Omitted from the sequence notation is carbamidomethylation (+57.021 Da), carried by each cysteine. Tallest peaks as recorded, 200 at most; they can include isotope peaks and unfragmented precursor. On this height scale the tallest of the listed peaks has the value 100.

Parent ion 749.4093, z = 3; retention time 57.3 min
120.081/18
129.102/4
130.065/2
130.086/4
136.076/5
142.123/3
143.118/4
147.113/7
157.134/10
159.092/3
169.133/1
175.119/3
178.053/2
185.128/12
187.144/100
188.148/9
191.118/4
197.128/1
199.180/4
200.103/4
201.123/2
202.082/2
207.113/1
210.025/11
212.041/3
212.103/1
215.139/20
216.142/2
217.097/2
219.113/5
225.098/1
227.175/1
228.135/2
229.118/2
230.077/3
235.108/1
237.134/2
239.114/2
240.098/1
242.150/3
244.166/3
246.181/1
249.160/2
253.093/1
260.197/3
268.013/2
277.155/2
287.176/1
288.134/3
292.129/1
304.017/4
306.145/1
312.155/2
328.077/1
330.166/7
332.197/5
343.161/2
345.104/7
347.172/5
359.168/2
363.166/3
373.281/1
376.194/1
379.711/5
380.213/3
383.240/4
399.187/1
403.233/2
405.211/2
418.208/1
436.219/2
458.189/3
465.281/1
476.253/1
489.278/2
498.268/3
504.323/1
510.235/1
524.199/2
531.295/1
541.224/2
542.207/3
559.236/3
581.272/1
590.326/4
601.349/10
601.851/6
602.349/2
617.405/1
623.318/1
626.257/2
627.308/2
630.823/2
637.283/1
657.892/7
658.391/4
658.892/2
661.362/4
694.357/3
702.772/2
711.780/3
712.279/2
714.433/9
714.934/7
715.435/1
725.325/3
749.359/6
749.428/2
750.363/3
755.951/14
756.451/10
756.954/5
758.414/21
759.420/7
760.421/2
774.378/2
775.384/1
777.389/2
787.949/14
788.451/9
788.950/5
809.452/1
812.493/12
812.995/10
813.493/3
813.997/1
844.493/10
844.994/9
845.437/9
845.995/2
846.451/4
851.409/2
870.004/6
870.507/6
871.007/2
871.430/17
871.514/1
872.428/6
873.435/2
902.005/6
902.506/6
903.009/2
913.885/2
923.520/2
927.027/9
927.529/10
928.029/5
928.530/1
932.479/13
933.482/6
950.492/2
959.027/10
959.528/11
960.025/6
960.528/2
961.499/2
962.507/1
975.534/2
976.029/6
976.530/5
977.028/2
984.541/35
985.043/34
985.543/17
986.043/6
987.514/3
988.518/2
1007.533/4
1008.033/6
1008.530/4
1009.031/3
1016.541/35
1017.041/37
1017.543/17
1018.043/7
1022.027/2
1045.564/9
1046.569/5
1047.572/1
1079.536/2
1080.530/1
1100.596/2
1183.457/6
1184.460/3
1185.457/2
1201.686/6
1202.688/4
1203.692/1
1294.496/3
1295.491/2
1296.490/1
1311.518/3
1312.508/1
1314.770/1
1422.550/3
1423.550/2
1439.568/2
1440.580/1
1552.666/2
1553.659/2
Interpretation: no reliable match
Neutral mass: 2245.206 Da

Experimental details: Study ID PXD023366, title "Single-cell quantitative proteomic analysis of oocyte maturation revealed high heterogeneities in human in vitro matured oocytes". Taxon: Homo sapiens. The sample: material: oocyte (single cell); time: metaphase II; treatment: in vivo maturation. The proteins were cleaved with trypsin. Instrument: Q Exactive HF (fragmentation by HCD).